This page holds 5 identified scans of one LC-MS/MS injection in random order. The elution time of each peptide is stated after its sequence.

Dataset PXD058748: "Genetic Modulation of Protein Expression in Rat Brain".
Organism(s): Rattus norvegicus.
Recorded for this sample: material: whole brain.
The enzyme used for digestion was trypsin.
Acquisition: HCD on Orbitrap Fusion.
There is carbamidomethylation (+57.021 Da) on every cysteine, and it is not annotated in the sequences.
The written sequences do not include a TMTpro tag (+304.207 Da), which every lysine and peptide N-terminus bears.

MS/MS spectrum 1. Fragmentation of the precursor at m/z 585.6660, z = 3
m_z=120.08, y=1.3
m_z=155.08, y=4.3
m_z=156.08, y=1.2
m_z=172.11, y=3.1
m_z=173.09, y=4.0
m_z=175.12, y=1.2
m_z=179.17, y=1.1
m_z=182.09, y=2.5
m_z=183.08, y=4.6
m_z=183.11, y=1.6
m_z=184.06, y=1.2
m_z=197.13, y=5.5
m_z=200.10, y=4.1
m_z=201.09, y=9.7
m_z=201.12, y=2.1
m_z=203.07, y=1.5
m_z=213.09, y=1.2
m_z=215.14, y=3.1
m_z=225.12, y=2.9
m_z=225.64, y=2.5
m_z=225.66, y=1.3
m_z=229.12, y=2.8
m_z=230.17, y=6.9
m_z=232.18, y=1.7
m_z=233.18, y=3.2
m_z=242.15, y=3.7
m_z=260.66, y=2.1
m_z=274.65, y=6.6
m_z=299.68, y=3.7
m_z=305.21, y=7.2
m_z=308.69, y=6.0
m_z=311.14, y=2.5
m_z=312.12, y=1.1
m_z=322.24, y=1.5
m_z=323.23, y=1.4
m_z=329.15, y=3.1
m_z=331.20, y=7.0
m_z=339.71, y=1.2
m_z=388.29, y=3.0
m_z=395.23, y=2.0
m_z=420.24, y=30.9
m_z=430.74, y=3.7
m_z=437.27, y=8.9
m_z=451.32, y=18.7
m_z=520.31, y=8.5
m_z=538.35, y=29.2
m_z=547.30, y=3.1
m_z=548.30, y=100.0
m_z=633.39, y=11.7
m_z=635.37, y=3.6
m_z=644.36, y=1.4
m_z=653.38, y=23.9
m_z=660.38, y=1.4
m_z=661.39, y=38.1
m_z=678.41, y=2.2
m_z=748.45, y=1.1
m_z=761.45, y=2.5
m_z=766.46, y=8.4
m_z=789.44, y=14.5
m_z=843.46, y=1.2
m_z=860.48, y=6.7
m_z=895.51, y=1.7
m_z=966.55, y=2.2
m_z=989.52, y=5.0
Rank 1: DQIQAELDSK
Posterior probability: 0.99
Competing matches: none
Ions assigned:
m_z=120.08, y=1.3, ion=none
m_z=155.08, y=4.3, ion=none
m_z=156.08, y=1.2, ion=none
m_z=172.11, y=3.1, ion=internal QA-CO
m_z=173.09, y=4.0, ion=internal AE-CO
m_z=175.12, y=1.2, ion=none
m_z=179.17, y=1.1, ion=none
m_z=182.09, y=2.5, ion=none
m_z=183.08, y=4.6, ion=internal AE-H2O
m_z=183.11, y=1.6, ion=none
m_z=184.06, y=1.2, ion=none
m_z=197.13, y=5.5, ion=none
m_z=200.10, y=4.1, ion=internal QA
m_z=201.09, y=9.7, ion=internal AE
m_z=201.12, y=2.1, ion=internal LD-CO
m_z=203.07, y=1.5, ion=internal DS
m_z=213.09, y=1.2, ion=none
m_z=215.14, y=3.1, ion=none
m_z=225.12, y=2.9, ion=none
m_z=225.64, y=2.5, ion=none
m_z=225.66, y=1.3, ion=none
m_z=229.12, y=2.8, ion=internal LD
m_z=230.17, y=6.9, ion=none
m_z=232.18, y=1.7, ion=none
m_z=233.18, y=3.2, ion=none
m_z=242.15, y=3.7, ion=internal QI
m_z=260.66, y=2.1, ion=none
m_z=274.65, y=6.6, ion=none
m_z=299.68, y=3.7, ion=none
m_z=305.21, y=7.2, ion=cleaved tag
m_z=308.69, y=6.0, ion=none
m_z=311.14, y=2.5, ion=internal QAE-H2O
m_z=312.12, y=1.1, ion=none
m_z=322.24, y=1.5, ion=none
m_z=323.23, y=1.4, ion=none
m_z=329.15, y=3.1, ion=internal QAE
m_z=331.20, y=7.0, ion=none
m_z=339.71, y=1.2, ion=none
m_z=388.29, y=3.0, ion=none
m_z=395.23, y=2.0, ion=none
m_z=420.24, y=30.9, ion=b1
m_z=430.74, y=3.7, ion=none
m_z=437.27, y=8.9, ion=none
m_z=451.32, y=18.7, ion=y1
m_z=520.31, y=8.5, ion=a2
m_z=538.35, y=29.2, ion=y2
m_z=547.30, y=3.1, ion=none
m_z=548.30, y=100.0, ion=b2
m_z=633.39, y=11.7, ion=a3
m_z=635.37, y=3.6, ion=y3-H2O
m_z=644.36, y=1.4, ion=b3-NH3
m_z=653.38, y=23.9, ion=y3
m_z=660.38, y=1.4, ion=none
m_z=661.39, y=38.1, ion=b3
m_z=678.41, y=2.2, ion=none
m_z=748.45, y=1.1, ion=y4-H2O
m_z=761.45, y=2.5, ion=a4
m_z=766.46, y=8.4, ion=y4
m_z=789.44, y=14.5, ion=b4
m_z=843.46, y=1.2, ion=b5-NH3
m_z=860.48, y=6.7, ion=b5
m_z=895.51, y=1.7, ion=y5
m_z=966.55, y=2.2, ion=y6
m_z=989.52, y=5.0, ion=b6
Elution time: 92.4 minutes

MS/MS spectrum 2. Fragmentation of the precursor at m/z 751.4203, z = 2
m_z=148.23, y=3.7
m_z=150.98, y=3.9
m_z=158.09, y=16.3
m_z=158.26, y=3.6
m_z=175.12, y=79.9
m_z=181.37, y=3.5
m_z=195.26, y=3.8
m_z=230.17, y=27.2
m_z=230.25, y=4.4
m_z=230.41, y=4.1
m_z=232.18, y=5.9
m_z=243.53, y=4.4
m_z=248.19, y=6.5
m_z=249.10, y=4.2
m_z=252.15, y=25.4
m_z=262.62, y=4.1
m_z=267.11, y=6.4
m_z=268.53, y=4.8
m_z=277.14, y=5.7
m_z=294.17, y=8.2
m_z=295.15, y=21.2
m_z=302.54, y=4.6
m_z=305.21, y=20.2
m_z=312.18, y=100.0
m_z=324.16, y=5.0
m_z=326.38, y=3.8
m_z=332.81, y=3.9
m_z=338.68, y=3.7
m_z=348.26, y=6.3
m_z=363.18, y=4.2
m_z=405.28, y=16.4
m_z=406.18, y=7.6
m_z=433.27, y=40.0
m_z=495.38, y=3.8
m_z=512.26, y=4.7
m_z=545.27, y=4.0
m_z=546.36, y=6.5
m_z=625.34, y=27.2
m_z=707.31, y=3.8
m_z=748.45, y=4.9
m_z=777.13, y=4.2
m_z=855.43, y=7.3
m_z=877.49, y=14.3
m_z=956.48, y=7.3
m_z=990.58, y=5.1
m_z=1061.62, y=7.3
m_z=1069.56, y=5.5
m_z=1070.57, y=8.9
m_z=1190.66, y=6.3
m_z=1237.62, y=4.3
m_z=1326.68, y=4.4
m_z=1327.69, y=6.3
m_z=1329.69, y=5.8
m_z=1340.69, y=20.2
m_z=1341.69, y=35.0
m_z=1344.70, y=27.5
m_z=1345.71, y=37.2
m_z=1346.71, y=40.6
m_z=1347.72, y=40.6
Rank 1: QITTELAEHR
Posterior probability: 0.99
Competing matches: none
Ions assigned:
m_z=148.23, y=3.7, ion=none
m_z=150.98, y=3.9, ion=none
m_z=158.09, y=16.3, ion=y1-NH3
m_z=158.26, y=3.6, ion=none
m_z=175.12, y=79.9, ion=y1
m_z=181.37, y=3.5, ion=none
m_z=195.26, y=3.8, ion=none
m_z=230.17, y=27.2, ion=none
m_z=230.25, y=4.4, ion=none
m_z=230.41, y=4.1, ion=none
m_z=232.18, y=5.9, ion=none
m_z=243.53, y=4.4, ion=none
m_z=248.19, y=6.5, ion=none
m_z=249.10, y=4.2, ion=internal EH-H2O
m_z=252.15, y=25.4, ion=none
m_z=262.62, y=4.1, ion=none
m_z=267.11, y=6.4, ion=internal EH
m_z=268.53, y=4.8, ion=none
m_z=277.14, y=5.7, ion=none
m_z=294.17, y=8.2, ion=y2-H2O
m_z=295.15, y=21.2, ion=y2-NH3
m_z=302.54, y=4.6, ion=none
m_z=305.21, y=20.2, ion=cleaved tag
m_z=312.18, y=100.0, ion=y2
m_z=324.16, y=5.0, ion=none
m_z=326.38, y=3.8, ion=none
m_z=332.81, y=3.9, ion=none
m_z=338.68, y=3.7, ion=none
m_z=348.26, y=6.3, ion=none
m_z=363.18, y=4.2, ion=none
m_z=405.28, y=16.4, ion=a1
m_z=406.18, y=7.6, ion=none
m_z=433.27, y=40.0, ion=b1
m_z=495.38, y=3.8, ion=none
m_z=512.26, y=4.7, ion=y4
m_z=545.27, y=4.0, ion=none
m_z=546.36, y=6.5, ion=b2
m_z=625.34, y=27.2, ion=y5
m_z=707.31, y=3.8, ion=none
m_z=748.45, y=4.9, ion=b4
m_z=777.13, y=4.2, ion=none
m_z=855.43, y=7.3, ion=y7
m_z=877.49, y=14.3, ion=b5
m_z=956.48, y=7.3, ion=y8
m_z=990.58, y=5.1, ion=b6
m_z=1061.62, y=7.3, ion=b7
m_z=1069.56, y=5.5, ion=y9
m_z=1070.57, y=8.9, ion=none
m_z=1190.66, y=6.3, ion=b8
m_z=1237.62, y=4.3, ion=none
m_z=1326.68, y=4.4, ion=none
m_z=1327.69, y=6.3, ion=none
m_z=1329.69, y=5.8, ion=none
m_z=1340.69, y=20.2, ion=none
m_z=1341.69, y=35.0, ion=none
m_z=1344.70, y=27.5, ion=none
m_z=1345.71, y=37.2, ion=none
m_z=1346.71, y=40.6, ion=none
m_z=1347.72, y=40.6, ion=none
Elution time: 62.7 minutes

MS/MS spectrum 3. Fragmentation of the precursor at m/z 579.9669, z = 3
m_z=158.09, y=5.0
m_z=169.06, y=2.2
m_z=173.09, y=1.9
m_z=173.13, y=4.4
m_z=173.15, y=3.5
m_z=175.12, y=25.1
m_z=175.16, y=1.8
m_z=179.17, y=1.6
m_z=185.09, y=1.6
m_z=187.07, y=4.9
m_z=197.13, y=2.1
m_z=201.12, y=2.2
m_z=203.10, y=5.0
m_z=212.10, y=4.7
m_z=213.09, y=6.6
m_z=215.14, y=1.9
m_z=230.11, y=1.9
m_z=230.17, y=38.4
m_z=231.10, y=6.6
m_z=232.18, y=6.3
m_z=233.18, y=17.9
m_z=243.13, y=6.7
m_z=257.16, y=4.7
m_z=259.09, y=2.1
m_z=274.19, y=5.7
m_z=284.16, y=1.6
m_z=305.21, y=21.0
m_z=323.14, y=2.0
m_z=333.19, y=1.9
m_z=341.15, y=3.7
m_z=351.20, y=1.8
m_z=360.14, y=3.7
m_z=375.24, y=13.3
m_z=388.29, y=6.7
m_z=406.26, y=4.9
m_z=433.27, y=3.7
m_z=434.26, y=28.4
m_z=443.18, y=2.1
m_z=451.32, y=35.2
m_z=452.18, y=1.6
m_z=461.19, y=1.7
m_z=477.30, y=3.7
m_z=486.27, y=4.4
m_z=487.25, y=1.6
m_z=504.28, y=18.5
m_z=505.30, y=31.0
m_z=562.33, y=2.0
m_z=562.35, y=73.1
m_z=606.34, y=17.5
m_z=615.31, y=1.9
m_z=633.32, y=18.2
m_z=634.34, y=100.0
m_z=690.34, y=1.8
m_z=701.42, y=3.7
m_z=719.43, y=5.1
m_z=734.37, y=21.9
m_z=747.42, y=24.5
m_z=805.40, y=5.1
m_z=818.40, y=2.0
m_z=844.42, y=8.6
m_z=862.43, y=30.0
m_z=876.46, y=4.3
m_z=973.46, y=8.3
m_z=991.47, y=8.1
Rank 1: EAELEGATEETVR
Posterior probability: 0.99
Competing matches: none
Ions assigned:
m_z=158.09, y=5.0, ion=y1-NH3
m_z=169.06, y=2.2, ion=internal EG-H2O
m_z=173.09, y=1.9, ion=internal AT
m_z=173.13, y=4.4, ion=internal TV-CO
m_z=173.15, y=3.5, ion=none
m_z=175.12, y=25.1, ion=y1
m_z=175.16, y=1.8, ion=none
m_z=179.17, y=1.6, ion=none
m_z=185.09, y=1.6, ion=none
m_z=187.07, y=4.9, ion=internal EG
m_z=197.13, y=2.1, ion=none
m_z=201.12, y=2.2, ion=internal TV
m_z=203.10, y=5.0, ion=internal TE-CO
m_z=212.10, y=4.7, ion=internal GAT-H2O
m_z=213.09, y=6.6, ion=internal TE-H2O
m_z=215.14, y=1.9, ion=internal EL-CO
m_z=230.11, y=1.9, ion=internal GAT
m_z=230.17, y=38.4, ion=none
m_z=231.10, y=6.6, ion=internal TE
m_z=232.18, y=6.3, ion=none
m_z=233.18, y=17.9, ion=none
m_z=243.13, y=6.7, ion=internal EL
m_z=257.16, y=4.7, ion=y2-NH3
m_z=259.09, y=2.1, ion=internal EE
m_z=274.19, y=5.7, ion=y2
m_z=284.16, y=1.6, ion=none
m_z=305.21, y=21.0, ion=cleaved tag
m_z=323.14, y=2.0, ion=none
m_z=333.19, y=1.9, ion=none
m_z=341.15, y=3.7, ion=none
m_z=351.20, y=1.8, ion=none
m_z=360.14, y=3.7, ion=internal TEE
m_z=375.24, y=13.3, ion=y3
m_z=388.29, y=6.7, ion=none
m_z=406.26, y=4.9, ion=a1
m_z=433.27, y=3.7, ion=none
m_z=434.26, y=28.4, ion=b1
m_z=443.18, y=2.1, ion=none
m_z=451.32, y=35.2, ion=none
m_z=452.18, y=1.6, ion=none
m_z=461.19, y=1.7, ion=internal TEET
m_z=477.30, y=3.7, ion=a2
m_z=486.27, y=4.4, ion=y4-H2O
m_z=487.25, y=1.6, ion=y4-NH3
m_z=504.28, y=18.5, ion=y4
m_z=505.30, y=31.0, ion=b2
m_z=562.33, y=2.0, ion=none
m_z=562.35, y=73.1, ion=none
m_z=606.34, y=17.5, ion=a3
m_z=615.31, y=1.9, ion=y5-H2O
m_z=633.32, y=18.2, ion=y5
m_z=634.34, y=100.0, ion=b3
m_z=690.34, y=1.8, ion=none
m_z=701.42, y=3.7, ion=none
m_z=719.43, y=5.1, ion=a4
m_z=734.37, y=21.9, ion=y6
m_z=747.42, y=24.5, ion=b4
m_z=805.40, y=5.1, ion=y7
m_z=818.40, y=2.0, ion=none
m_z=844.42, y=8.6, ion=y8-H2O
m_z=862.43, y=30.0, ion=y8
m_z=876.46, y=4.3, ion=b5
m_z=973.46, y=8.3, ion=y9-H2O
m_z=991.47, y=8.1, ion=y9
Elution time: 75.2 minutes

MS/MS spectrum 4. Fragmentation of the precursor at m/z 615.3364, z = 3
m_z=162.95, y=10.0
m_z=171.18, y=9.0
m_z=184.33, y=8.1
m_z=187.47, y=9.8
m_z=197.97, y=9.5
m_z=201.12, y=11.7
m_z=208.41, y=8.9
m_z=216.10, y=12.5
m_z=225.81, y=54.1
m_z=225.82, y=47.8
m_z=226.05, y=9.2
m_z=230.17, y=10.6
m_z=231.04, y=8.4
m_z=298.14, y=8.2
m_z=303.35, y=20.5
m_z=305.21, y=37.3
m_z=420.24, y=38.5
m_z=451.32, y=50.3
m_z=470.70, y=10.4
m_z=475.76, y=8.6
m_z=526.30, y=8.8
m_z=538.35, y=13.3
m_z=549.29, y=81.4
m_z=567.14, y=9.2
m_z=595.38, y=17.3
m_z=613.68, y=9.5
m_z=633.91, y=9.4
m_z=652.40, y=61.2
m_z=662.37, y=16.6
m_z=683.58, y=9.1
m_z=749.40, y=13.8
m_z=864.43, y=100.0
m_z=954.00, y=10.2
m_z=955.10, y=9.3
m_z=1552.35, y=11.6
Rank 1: DELSDISQGGSK
Posterior probability: 0.99
Competing matches: none
Ions assigned:
m_z=162.95, y=10.0, ion=none
m_z=171.18, y=9.0, ion=none
m_z=184.33, y=8.1, ion=none
m_z=187.47, y=9.8, ion=none
m_z=197.97, y=9.5, ion=none
m_z=201.12, y=11.7, ion=internal LS
m_z=208.41, y=8.9, ion=none
m_z=216.10, y=12.5, ion=internal SQ
m_z=225.81, y=54.1, ion=none
m_z=225.82, y=47.8, ion=none
m_z=226.05, y=9.2, ion=none
m_z=230.17, y=10.6, ion=none
m_z=231.04, y=8.4, ion=none
m_z=298.14, y=8.2, ion=none
m_z=303.35, y=20.5, ion=none
m_z=305.21, y=37.3, ion=cleaved tag
m_z=420.24, y=38.5, ion=b1
m_z=451.32, y=50.3, ion=y1
m_z=470.70, y=10.4, ion=none
m_z=475.76, y=8.6, ion=none
m_z=526.30, y=8.8, ion=none
m_z=538.35, y=13.3, ion=y2
m_z=549.29, y=81.4, ion=b2
m_z=567.14, y=9.2, ion=none
m_z=595.38, y=17.3, ion=y3
m_z=613.68, y=9.5, ion=none
m_z=633.91, y=9.4, ion=none
m_z=652.40, y=61.2, ion=y4
m_z=662.37, y=16.6, ion=b3
m_z=683.58, y=9.1, ion=none
m_z=749.40, y=13.8, ion=b4
m_z=864.43, y=100.0, ion=b5
m_z=954.00, y=10.2, ion=none
m_z=955.10, y=9.3, ion=none
m_z=1552.35, y=11.6, ion=none
Elution time: 82.0 minutes

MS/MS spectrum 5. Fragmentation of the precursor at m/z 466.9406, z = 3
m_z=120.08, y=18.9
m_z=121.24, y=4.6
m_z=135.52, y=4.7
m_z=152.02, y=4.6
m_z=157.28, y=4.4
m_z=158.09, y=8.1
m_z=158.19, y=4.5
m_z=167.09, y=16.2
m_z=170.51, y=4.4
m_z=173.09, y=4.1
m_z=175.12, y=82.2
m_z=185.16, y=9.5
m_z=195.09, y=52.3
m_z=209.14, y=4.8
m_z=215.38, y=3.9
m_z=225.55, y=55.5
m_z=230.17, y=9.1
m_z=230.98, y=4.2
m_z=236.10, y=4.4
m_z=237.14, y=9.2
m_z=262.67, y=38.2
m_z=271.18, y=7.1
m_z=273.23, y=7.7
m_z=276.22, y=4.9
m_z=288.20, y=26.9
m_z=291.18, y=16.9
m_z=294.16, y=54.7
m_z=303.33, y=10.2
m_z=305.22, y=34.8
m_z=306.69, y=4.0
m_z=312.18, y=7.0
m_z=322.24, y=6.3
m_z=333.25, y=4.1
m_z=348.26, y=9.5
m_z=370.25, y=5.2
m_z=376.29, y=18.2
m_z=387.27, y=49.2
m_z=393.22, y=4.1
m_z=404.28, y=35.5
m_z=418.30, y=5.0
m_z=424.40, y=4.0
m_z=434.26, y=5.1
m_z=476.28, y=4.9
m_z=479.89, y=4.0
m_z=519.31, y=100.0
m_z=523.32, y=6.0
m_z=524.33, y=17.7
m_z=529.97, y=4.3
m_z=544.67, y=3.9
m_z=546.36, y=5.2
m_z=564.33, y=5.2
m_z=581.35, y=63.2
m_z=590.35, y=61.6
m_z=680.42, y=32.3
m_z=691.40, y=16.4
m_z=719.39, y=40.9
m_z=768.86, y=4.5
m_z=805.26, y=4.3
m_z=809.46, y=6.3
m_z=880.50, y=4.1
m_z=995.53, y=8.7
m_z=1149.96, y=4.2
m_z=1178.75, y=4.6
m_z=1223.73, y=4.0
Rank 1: VDAEVGHVIR
Posterior probability: 0.99
Competing matches: none
Ions assigned:
m_z=120.08, y=18.9, ion=none
m_z=121.24, y=4.6, ion=none
m_z=135.52, y=4.7, ion=none
m_z=152.02, y=4.6, ion=none
m_z=157.28, y=4.4, ion=none
m_z=158.09, y=8.1, ion=y1-NH3
m_z=158.19, y=4.5, ion=none
m_z=167.09, y=16.2, ion=internal GH-CO
m_z=170.51, y=4.4, ion=none
m_z=173.09, y=4.1, ion=none
m_z=175.12, y=82.2, ion=y1
m_z=185.16, y=9.5, ion=none
m_z=195.09, y=52.3, ion=internal GH
m_z=209.14, y=4.8, ion=internal HV-CO
m_z=215.38, y=3.9, ion=none
m_z=225.55, y=55.5, ion=none
m_z=230.17, y=9.1, ion=none
m_z=230.98, y=4.2, ion=none
m_z=236.10, y=4.4, ion=none
m_z=237.14, y=9.2, ion=internal HV
m_z=262.67, y=38.2, ion=y4 2+
m_z=271.18, y=7.1, ion=y2-NH3
m_z=273.23, y=7.7, ion=none
m_z=276.22, y=4.9, ion=none
m_z=288.20, y=26.9, ion=y2
m_z=291.18, y=16.9, ion=y5 2+
m_z=294.16, y=54.7, ion=internal VGH
m_z=303.33, y=10.2, ion=none
m_z=305.22, y=34.8, ion=cleaved tag
m_z=306.69, y=4.0, ion=none
m_z=312.18, y=7.0, ion=none
m_z=322.24, y=6.3, ion=none
m_z=333.25, y=4.1, ion=none
m_z=348.26, y=9.5, ion=none
m_z=370.25, y=5.2, ion=y3-NH3
m_z=376.29, y=18.2, ion=a1
m_z=387.27, y=49.2, ion=y3
m_z=393.22, y=4.1, ion=internal VGHV
m_z=404.28, y=35.5, ion=b1
m_z=418.30, y=5.0, ion=none
m_z=424.40, y=4.0, ion=none
m_z=434.26, y=5.1, ion=none
m_z=476.28, y=4.9, ion=none
m_z=479.89, y=4.0, ion=none
m_z=519.31, y=100.0, ion=b2
m_z=523.32, y=6.0, ion=none
m_z=524.33, y=17.7, ion=y4
m_z=529.97, y=4.3, ion=none
m_z=544.67, y=3.9, ion=none
m_z=546.36, y=5.2, ion=none
m_z=564.33, y=5.2, ion=y5-NH3
m_z=581.35, y=63.2, ion=y5
m_z=590.35, y=61.6, ion=b3
m_z=680.42, y=32.3, ion=y6
m_z=691.40, y=16.4, ion=a4
m_z=719.39, y=40.9, ion=b4
m_z=768.86, y=4.5, ion=none
m_z=805.26, y=4.3, ion=none
m_z=809.46, y=6.3, ion=y7
m_z=880.50, y=4.1, ion=y8
m_z=995.53, y=8.7, ion=y9
m_z=1149.96, y=4.2, ion=none
m_z=1178.75, y=4.6, ion=none
m_z=1223.73, y=4.0, ion=none
Elution time: 72.6 minutes